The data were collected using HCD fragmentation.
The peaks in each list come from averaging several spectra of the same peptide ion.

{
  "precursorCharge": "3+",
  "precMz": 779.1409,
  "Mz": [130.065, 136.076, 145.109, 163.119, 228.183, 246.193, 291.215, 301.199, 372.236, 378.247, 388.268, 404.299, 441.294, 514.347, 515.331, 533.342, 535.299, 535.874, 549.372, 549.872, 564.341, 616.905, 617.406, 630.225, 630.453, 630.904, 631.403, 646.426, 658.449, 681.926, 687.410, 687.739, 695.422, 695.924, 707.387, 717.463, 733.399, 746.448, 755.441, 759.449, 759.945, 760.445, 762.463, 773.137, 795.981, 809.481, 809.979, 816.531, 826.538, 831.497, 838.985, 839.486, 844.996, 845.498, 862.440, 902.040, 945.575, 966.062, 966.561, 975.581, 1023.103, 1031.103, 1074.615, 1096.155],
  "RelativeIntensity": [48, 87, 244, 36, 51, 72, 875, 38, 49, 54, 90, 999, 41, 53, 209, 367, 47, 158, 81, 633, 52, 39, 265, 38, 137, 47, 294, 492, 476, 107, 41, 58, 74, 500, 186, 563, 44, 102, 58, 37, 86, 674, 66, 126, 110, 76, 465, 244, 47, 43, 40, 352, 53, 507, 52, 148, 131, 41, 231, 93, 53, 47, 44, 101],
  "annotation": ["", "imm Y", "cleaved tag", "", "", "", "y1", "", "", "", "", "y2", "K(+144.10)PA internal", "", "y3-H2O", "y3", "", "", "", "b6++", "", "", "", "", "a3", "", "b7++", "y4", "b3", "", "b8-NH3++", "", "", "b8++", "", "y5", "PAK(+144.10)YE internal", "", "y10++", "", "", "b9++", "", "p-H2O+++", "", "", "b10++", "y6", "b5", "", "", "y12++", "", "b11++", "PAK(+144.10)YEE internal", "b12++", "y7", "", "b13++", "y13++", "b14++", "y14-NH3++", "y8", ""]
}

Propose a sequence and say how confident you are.
* (+144.10)-LQK(+144.10)PAK(+144.10)YEEVALEIK(+144.10) (99%)

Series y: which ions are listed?
y1, y2, y3, y4, y5, y6, y7, y8, y10, y12 and y13.

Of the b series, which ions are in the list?
b3, b5, b6, b7, b8, b9, b10, b11, b12, b13 and b14.